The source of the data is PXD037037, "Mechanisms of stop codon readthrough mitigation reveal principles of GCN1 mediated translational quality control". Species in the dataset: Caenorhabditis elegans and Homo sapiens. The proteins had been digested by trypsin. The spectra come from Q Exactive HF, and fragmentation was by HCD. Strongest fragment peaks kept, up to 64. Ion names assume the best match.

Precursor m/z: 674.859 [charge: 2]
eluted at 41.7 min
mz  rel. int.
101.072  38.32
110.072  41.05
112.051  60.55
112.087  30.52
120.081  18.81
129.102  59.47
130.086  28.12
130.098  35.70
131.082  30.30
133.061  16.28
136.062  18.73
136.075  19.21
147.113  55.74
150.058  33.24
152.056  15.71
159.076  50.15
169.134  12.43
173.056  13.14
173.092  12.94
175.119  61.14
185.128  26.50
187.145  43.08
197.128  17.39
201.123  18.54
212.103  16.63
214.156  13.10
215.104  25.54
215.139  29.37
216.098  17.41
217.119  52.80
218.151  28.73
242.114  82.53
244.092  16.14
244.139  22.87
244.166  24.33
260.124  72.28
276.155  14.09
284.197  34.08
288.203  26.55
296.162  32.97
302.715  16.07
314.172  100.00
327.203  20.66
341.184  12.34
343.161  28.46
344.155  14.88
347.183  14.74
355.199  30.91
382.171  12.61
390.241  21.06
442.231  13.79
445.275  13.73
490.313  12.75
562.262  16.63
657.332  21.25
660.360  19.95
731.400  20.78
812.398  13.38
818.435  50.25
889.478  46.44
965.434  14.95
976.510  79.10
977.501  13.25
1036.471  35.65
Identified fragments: 147.113 [y1], 218.151 [y2], 445.275 [y4], 660.360 [y6], 731.400 [y7], 818.435 [y8], 889.478 [y9], 976.510 [y10], 159.076 [b2], 260.124 [b3], 129.102 [y1-H2O], 130.086 [y1-NH3], 201.123 [y2-NH3], 242.114 [b3-H2O], 355.199 [b4-H2O], 442.231 [b5-H2O], 131.082 [a2], 344.155 [int(SQQ)], 101.072 [immonium Q]
Best match: SATLSASASQQVAK (0.99)
PTMs: none
Elemental formula: C55H97N17O22
Protein match: Piwi domain-containing protein (vsra-1, A0ACB0XJX6)
Species: Caenorhabditis elegans
Order taken from the database: S1-A2, S9-Q10, Q11-V12